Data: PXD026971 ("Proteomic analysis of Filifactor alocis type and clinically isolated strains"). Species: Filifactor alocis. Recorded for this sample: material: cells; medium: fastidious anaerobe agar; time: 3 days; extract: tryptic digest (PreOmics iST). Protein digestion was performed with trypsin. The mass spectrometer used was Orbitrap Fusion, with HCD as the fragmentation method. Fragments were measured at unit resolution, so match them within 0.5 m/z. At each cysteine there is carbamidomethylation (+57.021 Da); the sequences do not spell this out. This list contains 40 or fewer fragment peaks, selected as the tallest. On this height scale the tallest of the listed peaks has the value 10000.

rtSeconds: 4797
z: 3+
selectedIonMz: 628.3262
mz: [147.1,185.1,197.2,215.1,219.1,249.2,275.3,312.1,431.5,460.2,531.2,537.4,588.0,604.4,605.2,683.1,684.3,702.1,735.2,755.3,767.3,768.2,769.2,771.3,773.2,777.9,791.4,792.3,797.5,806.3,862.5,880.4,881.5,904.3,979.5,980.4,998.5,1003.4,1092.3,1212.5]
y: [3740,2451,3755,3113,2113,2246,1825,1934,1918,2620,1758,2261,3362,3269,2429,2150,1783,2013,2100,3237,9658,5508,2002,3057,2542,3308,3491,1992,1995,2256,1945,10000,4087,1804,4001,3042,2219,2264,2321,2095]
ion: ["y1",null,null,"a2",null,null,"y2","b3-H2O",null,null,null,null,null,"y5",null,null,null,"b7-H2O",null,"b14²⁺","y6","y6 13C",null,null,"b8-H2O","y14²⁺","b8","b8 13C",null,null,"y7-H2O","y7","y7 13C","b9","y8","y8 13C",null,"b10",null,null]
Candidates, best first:
1. EISSSDTALVLYTEVQK (secure, 99%)
Monoisotopic mass: 1881.9571 Da; Cleavages seen: 9 of 16; Protein: Tetratricopeptide repeat protein (HMPREF0389_01253, D6GT16); Taxon: Filifactor alocis; Residues whose order the peaks leave open: E1-S3, S4-A8, T13-E14